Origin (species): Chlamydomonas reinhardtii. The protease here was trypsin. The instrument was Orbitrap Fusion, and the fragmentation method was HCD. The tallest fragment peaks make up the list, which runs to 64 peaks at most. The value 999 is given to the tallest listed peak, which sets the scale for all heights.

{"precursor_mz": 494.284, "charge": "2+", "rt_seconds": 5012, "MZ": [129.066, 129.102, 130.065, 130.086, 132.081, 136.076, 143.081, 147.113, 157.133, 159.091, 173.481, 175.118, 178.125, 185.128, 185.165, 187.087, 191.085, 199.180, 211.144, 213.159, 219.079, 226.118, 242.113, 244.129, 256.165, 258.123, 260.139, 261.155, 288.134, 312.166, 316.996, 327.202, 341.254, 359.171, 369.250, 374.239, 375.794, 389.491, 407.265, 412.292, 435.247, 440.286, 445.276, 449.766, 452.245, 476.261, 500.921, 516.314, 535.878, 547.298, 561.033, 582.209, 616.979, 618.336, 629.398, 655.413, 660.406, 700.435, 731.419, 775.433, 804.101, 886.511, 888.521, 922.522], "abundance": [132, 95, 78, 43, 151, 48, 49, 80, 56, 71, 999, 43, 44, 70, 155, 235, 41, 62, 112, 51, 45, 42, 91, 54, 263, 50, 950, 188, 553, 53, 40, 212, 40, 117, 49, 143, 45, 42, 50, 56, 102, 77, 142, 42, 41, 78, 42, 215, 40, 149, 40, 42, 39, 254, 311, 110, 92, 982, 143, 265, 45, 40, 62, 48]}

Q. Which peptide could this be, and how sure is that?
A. {"TWALAALNK": 0.99}

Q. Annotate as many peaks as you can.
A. 129.102 y1-18; 130.086 y1-17; 143.081 AA internal; 147.113 y1; 157.133 AL-28 internal; 159.091 immonium W; 185.128 AL internal; 244.129 y2-17; 256.165 ALA internal; 258.123 WA internal; 260.139 a2; 261.155 y2; 288.134 b2; 327.202 ALAA internal; 359.171 b3; 369.250 LAAL internal; 374.239 y3; 435.247 y8-17^2; 445.276 y4; 516.314 y5; 629.398 y6; 700.435 y7; 886.511 y8

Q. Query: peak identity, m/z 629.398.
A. m/z 629.398 is y6: the last 6 residues (LAALNK), charge 1+.